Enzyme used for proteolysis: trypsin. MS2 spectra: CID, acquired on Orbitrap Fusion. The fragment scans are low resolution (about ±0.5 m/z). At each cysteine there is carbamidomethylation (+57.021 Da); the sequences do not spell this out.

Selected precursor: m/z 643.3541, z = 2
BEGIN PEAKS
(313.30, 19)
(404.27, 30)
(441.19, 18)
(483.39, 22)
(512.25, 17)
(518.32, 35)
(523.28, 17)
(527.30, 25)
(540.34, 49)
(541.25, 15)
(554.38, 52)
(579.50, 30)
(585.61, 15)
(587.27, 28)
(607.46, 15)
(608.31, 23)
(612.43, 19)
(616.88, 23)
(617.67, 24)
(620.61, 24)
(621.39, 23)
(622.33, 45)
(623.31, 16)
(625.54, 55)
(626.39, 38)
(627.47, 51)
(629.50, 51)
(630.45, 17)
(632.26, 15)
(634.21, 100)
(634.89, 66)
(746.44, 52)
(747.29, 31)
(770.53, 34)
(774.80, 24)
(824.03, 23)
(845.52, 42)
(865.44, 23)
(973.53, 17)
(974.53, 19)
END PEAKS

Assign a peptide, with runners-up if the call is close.
- GALAQVVENGTAR: 99%

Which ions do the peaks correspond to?
| m/z | ion |
|---|---|
| 313.30 | b4 |
| 404.27 | y4 |
| 441.19 | b5 |
| 518.32 | y5 |
| 540.34 | b6 |
| 541.25 | b6 iso1 |
| 579.50 | y11²⁺ |
| 634.21 | precursor-H2O²⁺ |
| 746.44 | y7 |
| 747.29 | y7 iso1 |
| 845.52 | y8 |
| 865.44 | b9-NH3 |
| 973.53 | y9 |

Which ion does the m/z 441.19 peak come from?
m/z: 441.19 | Ion: b5 | Description: the first 5 residues (GALAQ), charge 1+